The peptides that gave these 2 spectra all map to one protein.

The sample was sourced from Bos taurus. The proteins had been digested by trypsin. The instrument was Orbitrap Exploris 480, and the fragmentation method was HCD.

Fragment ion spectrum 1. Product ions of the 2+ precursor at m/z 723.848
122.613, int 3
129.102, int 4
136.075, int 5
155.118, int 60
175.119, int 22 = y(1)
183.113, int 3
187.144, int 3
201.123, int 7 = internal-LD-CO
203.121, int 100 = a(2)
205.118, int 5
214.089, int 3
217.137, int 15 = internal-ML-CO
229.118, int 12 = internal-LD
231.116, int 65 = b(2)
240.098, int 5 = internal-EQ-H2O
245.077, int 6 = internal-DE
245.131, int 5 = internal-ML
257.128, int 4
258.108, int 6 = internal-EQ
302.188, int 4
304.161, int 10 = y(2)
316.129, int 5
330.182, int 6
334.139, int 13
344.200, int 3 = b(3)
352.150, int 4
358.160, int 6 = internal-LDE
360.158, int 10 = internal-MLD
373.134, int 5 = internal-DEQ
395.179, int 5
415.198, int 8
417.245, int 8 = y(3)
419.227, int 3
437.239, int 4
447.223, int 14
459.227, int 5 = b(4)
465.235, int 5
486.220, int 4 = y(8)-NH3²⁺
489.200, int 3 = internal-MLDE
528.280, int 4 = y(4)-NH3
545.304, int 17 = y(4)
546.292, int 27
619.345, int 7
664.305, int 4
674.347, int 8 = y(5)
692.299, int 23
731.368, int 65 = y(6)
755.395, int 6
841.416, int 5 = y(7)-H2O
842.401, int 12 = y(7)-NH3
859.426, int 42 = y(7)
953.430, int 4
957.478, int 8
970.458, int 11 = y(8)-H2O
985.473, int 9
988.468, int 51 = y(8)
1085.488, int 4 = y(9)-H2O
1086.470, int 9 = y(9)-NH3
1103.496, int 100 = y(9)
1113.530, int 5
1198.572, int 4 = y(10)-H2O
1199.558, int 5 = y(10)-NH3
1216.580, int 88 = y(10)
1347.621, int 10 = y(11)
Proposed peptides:
1) VMLDEQGEQLER - 0.99

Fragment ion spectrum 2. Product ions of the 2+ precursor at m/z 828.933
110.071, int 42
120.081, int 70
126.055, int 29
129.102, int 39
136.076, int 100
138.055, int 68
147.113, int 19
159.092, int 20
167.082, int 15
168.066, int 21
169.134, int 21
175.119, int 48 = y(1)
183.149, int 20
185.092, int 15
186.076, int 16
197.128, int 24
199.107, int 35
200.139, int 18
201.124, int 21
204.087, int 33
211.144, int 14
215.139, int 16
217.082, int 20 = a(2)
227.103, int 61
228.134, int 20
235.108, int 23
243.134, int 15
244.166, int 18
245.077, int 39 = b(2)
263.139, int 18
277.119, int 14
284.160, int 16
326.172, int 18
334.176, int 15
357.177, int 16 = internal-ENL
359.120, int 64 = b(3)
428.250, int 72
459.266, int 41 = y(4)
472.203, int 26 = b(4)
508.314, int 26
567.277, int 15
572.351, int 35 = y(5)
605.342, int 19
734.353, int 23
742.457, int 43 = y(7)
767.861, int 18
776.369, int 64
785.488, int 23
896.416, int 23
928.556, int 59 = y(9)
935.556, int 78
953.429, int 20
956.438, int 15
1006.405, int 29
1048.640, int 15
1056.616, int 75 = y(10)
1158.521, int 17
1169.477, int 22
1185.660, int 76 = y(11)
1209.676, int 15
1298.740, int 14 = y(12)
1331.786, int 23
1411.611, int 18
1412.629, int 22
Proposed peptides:
1) DENLEQVSGIIGNLR - 0.99

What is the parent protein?
Synaptosomal-associated protein 25 (SNAP25, Q17QQ3).

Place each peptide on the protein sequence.
VMLDEQGEQLER (48-59), DENLEQVSGIIGNLR (147-161).

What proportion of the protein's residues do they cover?
27 of the 206 residues, or 13%.